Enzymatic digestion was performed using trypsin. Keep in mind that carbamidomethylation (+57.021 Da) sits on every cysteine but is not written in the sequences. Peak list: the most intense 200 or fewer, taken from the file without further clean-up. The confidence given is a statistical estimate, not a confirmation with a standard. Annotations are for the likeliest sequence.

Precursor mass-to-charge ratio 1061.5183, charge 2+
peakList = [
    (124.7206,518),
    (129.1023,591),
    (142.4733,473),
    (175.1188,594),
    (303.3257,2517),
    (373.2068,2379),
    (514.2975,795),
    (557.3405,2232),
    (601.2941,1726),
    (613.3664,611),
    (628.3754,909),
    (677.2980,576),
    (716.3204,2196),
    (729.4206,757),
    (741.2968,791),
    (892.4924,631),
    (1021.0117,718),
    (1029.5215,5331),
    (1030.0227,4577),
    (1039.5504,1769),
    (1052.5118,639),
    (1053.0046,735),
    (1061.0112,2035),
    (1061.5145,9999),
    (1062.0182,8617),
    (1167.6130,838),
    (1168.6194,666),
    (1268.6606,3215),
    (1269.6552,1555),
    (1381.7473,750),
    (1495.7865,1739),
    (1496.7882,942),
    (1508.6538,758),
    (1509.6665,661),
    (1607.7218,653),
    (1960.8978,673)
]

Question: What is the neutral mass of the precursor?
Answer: Take the m/z, subtract 1.00728, multiply what remains by 2, and you get 2121.022 Da.

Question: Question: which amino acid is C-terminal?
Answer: Arginine, R.

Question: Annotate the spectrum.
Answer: 175.1188 (y1); 557.3405 (y5); 628.3754 (y6); 729.4206 (y7); 892.4924 (y8); 1039.5504 (y9); 1167.6130 (y10); 1268.6606 (y11); 1381.7473 (y12); 1495.7865 (y13); 741.2968 (b6); 677.2980 (b6-CH4SO); 1029.5215 (precursor-CH4SO++); 1052.5118 (precursor-H2O++); 1061.5145 (precursor++); 1030.0227 (precursor-CH4SO++ iso1); 1053.0046 (precursor-H2O++ iso1); 1062.0182 (precursor++ iso1); 1168.6194 (y10 iso1); 1269.6552 (y11 iso1); 1496.7882 (y13 iso1)

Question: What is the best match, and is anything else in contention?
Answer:
1) M(+15.99)VQDHNITQFYTAPTAIR [firm, 99%]

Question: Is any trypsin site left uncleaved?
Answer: It has none.